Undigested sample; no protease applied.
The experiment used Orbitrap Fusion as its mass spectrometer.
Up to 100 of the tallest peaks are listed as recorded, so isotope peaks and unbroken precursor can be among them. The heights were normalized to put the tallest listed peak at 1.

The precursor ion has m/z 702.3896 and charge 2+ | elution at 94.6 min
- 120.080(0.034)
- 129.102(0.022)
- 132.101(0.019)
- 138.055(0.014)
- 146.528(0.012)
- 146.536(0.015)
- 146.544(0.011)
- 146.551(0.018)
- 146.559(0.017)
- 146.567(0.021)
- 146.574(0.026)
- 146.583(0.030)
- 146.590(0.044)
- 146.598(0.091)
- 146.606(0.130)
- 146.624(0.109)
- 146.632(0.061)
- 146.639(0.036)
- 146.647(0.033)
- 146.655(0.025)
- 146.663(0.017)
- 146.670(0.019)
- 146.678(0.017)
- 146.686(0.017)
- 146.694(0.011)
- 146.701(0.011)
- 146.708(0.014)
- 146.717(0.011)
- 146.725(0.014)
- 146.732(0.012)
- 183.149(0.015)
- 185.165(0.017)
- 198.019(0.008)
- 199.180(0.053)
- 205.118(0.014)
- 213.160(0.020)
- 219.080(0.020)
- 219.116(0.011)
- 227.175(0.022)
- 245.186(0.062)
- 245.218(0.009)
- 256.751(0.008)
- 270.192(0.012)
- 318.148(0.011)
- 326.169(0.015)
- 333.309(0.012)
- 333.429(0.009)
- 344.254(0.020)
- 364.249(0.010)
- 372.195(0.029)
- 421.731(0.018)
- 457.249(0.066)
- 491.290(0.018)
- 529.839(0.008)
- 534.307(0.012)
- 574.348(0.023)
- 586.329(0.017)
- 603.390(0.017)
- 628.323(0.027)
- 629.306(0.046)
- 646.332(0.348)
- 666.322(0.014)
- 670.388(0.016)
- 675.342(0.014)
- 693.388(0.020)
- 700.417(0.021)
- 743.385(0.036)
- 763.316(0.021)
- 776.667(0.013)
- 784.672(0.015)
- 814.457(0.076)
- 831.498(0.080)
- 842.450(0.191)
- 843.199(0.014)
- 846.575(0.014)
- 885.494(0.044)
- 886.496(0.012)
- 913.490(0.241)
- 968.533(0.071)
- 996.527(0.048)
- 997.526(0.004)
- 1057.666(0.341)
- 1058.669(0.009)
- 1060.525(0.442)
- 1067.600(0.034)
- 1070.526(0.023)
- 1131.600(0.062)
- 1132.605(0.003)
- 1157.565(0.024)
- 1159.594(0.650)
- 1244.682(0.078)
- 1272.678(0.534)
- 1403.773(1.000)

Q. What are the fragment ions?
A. 120.080 (Imm-F), 132.101 (y(1)), 185.165 (internal VL-CO), 213.160 (internal VL), 219.080 (internal AM(+15.99)), 227.175 (y(2)-H2O), 245.186 (y(2)), 270.192 (b(2)), 318.148 (internal VAM(+15.99)), 344.254 (y(3)), 372.195 (b(6)++), 421.731 (b(7)++), 457.249 (b(8)++), 491.290 (y(4)), 628.323 (b(5)-H2O), 629.306 (b(5)-NH3), 646.332 (b(5)), 670.388 (precursor-CH4SO++), 693.388 (precursor-H2O++), 743.385 (b(6)), 814.457 (a(7)), 842.450 (b(7)), 885.494 (a(8)), 886.496 (a(8) M+1), 913.490 (b(8)), 996.527 (b(9)-CH4SO), 997.526 (b(9)-CH4SO M+1), 1060.525 (b(9)), 1131.600 (a(10)), 1132.605 (a(10) M+1), 1159.594 (b(10)), 1244.682 (a(11)), 1272.678 (b(11)), 1403.773 (precursor)

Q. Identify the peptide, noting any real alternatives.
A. RLFNDPVAM(+15.99)VLL (99%)